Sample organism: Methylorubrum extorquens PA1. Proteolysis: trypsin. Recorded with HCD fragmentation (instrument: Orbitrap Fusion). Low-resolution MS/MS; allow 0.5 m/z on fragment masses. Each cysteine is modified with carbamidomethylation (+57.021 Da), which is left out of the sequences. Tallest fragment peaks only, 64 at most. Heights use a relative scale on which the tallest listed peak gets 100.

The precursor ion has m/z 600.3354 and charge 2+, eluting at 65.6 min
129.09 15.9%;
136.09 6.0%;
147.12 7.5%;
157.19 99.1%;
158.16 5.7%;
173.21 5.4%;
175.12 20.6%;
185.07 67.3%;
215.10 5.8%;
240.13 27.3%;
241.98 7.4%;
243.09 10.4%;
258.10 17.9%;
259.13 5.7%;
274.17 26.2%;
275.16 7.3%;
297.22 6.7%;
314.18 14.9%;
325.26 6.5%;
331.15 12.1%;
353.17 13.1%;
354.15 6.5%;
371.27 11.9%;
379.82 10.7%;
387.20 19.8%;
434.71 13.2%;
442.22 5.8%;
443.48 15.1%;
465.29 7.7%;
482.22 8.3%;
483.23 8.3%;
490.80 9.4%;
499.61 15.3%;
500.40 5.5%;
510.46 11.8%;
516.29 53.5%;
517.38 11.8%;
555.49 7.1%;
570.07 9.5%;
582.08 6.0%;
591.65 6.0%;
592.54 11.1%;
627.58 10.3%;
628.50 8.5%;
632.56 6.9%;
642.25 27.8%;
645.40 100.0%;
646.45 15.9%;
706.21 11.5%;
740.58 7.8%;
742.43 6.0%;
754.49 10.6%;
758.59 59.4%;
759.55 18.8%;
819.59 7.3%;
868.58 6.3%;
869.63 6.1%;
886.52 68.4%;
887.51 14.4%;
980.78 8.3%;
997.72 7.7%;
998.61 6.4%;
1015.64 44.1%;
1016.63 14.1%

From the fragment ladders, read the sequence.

Charge 2+ and m/z 600.3354 put the neutral mass of the precursor at 1198.656 Da.

y ladder, read from the C-terminal end, beginning with water plus a proton (19.018):
y1 175.12: +156.10 = R
y2 274.17: +99.05 = V
y3 387.20: +113.03 = L/I
y4 516.29: +129.09 = E
y5 645.40: +129.11 = E
y6 758.59: +113.19 = L/I
y7 886.52: +127.93 = K/Q
y8 1015.64: +129.12 = E
Remaining mass between the last y ion and MH+: 184.02 = a gap (could be A + L/I, or P + S, in either order)

b series read N-terminus first; origin at a proton (1.007):
b2 185.07: +184.06 = a gap (could be A + L/I, or P + S, in either order)
b3 314.18: +129.11 = E
b4 442.22: +128.04 = K/Q

The steps fix [184.06 Da]E(K/Q)LEELVR, where a mass stands for residues that they leave open. L = Leu or Ile.

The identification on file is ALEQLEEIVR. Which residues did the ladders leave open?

- AL: calculated 184.121, observed 184.06
Its calculated mass is 1198.656 Da, and the precursor gives 1198.656.

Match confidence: secure, 99%
Matched peaks: y_1 (175.12), y_2 (274.17), y_3 (387.20), y_4 (516.29), y_5 (645.40), y_6 (758.59), y_6++ (379.82), y_7 (886.52), y_8 (1015.64), b_2 (185.07), b_3 (314.18), b_4 (442.22), y_6-H2O (740.58), y_7-H2O (868.58), a_2 (157.19), y_4 isotope (517.38), y_5 isotope (646.45), y_6 isotope (759.55), y_7 isotope (887.51), y_8 isotope (1016.63)